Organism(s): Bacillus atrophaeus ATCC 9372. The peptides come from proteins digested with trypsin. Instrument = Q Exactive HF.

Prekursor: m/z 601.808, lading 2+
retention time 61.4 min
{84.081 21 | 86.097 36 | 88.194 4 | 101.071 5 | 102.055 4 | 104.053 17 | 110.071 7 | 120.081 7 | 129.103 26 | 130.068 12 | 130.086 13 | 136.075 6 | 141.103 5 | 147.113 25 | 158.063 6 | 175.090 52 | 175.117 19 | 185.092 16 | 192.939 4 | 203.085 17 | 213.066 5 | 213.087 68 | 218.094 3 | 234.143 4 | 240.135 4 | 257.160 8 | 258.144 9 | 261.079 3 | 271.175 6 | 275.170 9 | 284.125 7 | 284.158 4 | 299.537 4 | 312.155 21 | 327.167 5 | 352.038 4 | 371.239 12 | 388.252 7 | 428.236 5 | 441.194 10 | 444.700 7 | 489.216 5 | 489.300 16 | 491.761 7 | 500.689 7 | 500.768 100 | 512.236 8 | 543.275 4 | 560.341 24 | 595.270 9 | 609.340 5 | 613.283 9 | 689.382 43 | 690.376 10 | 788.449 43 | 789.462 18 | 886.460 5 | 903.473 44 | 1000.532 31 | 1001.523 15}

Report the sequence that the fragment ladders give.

The uncharged mass of the precursor at m/z 601.808 (2+) is 1201.601 Da.

y ions, from the C-terminus, starting at water plus a proton (19.018):
y1 147.113: +128.095 = K
y2 275.170: +128.057 = Q
y3 388.252: +113.082 = L/I
y4 489.300: +101.048 = T
y5 560.341: +71.041 = A
y6 689.382: +129.041 = E
y7 788.449: +99.067 = V
y8 903.473: +115.024 = D
y9 1000.532: +97.059 = P
Whole peptide (MH+) minus the last y ion: 202.08 = a gap consistent with A + M, or D + S, or T + T

Reading, N- to C-terminus: {202.08}PDVEATLQK (unresolved stretches are given as masses). Each L may be isoleucine.

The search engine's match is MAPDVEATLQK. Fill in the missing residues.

The gap of 202.08 is MA, calculated 202.078.
Peptide mass: 1201.601 Da (calculated).

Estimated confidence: secure, 99%
Fragment annotation:
500.768,y9++
213.087,PD internal
175.090,a2
903.473,y8
788.449,y7
689.382,y6
86.097,L/I immonium
1000.532,y9
129.103,y1-H2O
147.113,y1
560.341,y5
312.155,PDV internal
84.081,K-NH3 immonium
203.085,b2
104.053,M immonium
185.092,PD-CO internal
489.300,y4
130.086,y1-NH3
441.194,PDVE internal
275.170,y2
258.144,y2-NH3
613.283,PDVEAT internal
257.160,y2-H2O
512.236,PDVEA internal
388.252,y3
284.125,APD internal
491.761,y9-H2O++
886.460,y8-NH3
101.071,Q immonium
102.055,E immonium